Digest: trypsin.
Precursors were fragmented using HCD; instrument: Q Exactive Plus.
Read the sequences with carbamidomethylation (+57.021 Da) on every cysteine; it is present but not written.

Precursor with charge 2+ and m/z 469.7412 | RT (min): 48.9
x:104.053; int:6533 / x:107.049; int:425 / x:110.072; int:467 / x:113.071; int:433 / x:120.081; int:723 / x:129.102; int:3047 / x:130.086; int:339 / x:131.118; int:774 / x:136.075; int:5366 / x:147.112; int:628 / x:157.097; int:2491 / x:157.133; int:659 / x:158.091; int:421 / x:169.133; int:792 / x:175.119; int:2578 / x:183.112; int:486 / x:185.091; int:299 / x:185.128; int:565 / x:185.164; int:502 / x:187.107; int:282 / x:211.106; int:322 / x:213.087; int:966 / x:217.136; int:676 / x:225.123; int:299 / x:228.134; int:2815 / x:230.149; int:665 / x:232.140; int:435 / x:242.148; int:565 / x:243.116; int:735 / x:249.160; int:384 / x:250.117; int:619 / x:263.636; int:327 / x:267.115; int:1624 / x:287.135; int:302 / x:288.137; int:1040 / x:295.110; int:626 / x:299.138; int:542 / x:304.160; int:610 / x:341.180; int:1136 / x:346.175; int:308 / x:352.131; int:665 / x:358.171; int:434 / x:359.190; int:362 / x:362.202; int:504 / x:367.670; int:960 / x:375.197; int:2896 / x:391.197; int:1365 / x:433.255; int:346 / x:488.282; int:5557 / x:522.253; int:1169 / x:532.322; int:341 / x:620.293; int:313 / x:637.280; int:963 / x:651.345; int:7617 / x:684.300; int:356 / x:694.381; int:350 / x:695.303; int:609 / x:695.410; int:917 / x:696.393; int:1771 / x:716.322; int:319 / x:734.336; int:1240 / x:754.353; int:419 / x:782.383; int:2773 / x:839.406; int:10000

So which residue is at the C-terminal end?
Arginine (R)

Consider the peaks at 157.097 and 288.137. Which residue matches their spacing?
The spacing comes out at 131.040. That corresponds to methionine (M), residue mass 131.040.

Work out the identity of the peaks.
mz,ion
175.119,y1
304.160,y2
375.197,y3
488.282,y4
651.345,y5
782.383,y6
839.406,y7
157.097,b2
288.137,b3
158.091,y1-17
287.135,y2-17
358.171,y3-17
129.102,a2
157.133,int LA-28
185.128,int LA
267.115,int MY-28
295.110,int MY
352.131,int GMY
104.053,imm(M)
136.075,imm(Y)

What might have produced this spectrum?
VGMYLAER - very high, 99%

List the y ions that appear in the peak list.
y1, y2, y3, y4, y5, y6 and y7.